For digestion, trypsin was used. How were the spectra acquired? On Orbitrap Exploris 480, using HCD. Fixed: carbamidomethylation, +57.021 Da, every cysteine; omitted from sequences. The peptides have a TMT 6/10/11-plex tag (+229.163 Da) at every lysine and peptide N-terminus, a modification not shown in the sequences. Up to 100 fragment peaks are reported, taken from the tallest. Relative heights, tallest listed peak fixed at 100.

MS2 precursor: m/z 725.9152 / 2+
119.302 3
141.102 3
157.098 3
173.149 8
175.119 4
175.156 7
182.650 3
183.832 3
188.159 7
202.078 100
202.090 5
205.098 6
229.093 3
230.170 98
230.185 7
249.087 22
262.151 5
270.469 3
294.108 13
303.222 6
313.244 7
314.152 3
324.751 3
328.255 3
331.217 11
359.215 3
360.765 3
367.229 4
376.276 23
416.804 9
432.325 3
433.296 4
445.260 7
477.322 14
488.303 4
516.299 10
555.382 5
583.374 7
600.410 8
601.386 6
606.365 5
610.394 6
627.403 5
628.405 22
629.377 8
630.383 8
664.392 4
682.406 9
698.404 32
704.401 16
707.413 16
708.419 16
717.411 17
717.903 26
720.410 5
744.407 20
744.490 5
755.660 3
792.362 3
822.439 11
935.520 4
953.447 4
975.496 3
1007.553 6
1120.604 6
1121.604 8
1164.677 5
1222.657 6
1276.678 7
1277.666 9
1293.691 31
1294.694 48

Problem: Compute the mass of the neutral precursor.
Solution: Subtract 1.00728 from the m/z and multiply the result by 2: 1449.816 Da.

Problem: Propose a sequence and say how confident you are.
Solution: TNAIDTETK
P(correct): 90%

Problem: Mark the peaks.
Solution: 376.276 y1, 477.322 y2, 606.365 y3, 707.413 y4, 822.439 y5, 935.520 y6, 1120.604 y8, 331.217 b1, 445.260 b2, 516.299 b3, 629.377 b4, 744.407 b5, 303.222 a1, 488.303 a3, 601.386 a4, 230.170 intact tag, 1121.604 y8 13C

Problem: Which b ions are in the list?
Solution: b1, b2, b3, b4 and b5.

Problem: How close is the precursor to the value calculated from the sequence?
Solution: From the calculated m/z, 725.9113, an error of +5.4 ppm follows.